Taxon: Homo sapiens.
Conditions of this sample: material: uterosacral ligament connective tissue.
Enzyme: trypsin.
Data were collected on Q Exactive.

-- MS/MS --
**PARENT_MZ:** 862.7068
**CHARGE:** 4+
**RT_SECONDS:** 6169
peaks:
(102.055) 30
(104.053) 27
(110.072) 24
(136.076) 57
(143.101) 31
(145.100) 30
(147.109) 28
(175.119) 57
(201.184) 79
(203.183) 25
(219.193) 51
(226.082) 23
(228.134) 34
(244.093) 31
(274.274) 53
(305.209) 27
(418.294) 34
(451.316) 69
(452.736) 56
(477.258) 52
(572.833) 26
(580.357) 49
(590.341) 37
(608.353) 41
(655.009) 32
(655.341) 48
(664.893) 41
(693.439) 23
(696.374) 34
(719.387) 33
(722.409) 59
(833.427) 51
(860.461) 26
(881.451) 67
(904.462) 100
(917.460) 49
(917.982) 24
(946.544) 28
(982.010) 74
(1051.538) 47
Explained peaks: y1 +R = 175.119; y7 = 881.451; b2 +[+304.2054]-GD = 477.258; b3 +L = 590.341; b4 +E = 719.387; b5 +N = 833.427; b6 +A = 904.462; b7 +F = 1051.538; imm(E) = 102.055; imm(Y) = 136.076; tag ion = 305.209
Peptide call: [+304.2054]-GDLENAFLNLVQC[+57.0215]IQ[+0.9840]NK[+304.2054]PLYFADR [outside chance, 25%]; else [+304.2054]-GDLENAFLNLVQ[+0.9840]C[+57.0215]IQNK[+304.2054]PLYFADR [outside chance, 25%]; else [+304.2054]-GDLENAFLNLVQC[+57.0215]IQN[+0.9840]K[+304.2054]PLYFADR [outside chance, 25%]; else [+304.2054]-GDLENAFLNLVQC[+57.0215]IQNK[+304.2054]PLYFADR picked at isotope +1 [outside chance, 10%]
Protein: Annexin A2 (ANXA2, P07355) | Residues: 250-273 | Taxon: Homo sapiens | Observed mass: 3446.798 Da